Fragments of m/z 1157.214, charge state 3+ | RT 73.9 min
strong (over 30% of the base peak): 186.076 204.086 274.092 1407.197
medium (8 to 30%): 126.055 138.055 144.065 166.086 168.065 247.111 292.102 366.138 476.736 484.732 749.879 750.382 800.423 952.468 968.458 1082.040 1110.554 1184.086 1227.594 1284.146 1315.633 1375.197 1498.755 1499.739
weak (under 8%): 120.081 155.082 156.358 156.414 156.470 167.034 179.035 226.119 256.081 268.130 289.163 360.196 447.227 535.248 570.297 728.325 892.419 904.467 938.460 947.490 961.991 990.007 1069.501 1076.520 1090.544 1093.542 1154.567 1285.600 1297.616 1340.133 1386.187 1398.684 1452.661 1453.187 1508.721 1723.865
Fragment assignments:
120.081 Imm-F
138.055 HexNAc fragment
144.065 HexNAc fragment
155.082 int(GP)
168.065 HexNAc-2H2O
186.076 HexNAc-H2O
204.086 HexNAc
226.119 int(PQ)
247.111 b2
274.092 NeuAc-H2O
292.102 NeuAc
360.196 b3
366.138 HexHexNAc
447.227 b4
749.879 y13++
750.382 y13++ isotope
800.423 y7
892.419 b9
938.460 Y0+++
947.490 y8
952.468 y17-H2O++
990.007 y18++
1082.040 y20++
1110.554 y21++
1184.086 y22++
1227.594 y23++
1284.146 y24++
1297.616 b13-H2O
1315.633 b13
1407.197 Y0++
1498.755 y13
1508.721 Y1++
1723.865 y15
Sequence: VM(ox)LSFGPSGPTPQPPEVEFPSSRPEK plus O-linked sugar of composition HexNAc1Hex1NeuAc1 (+656.228 Da), site not determined
Confidence: 90%
Observed mass: 3468.620 Da

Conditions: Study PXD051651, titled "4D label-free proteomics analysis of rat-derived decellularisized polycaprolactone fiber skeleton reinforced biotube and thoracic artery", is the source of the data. Sample organism: Rattus norvegicus. Experimental condition: material: decellularized polycaprolactone fiber reinforced biotube. The protease used was trypsin. The fragmentation method was HCD, and the measurements were made on Orbitrap Fusion.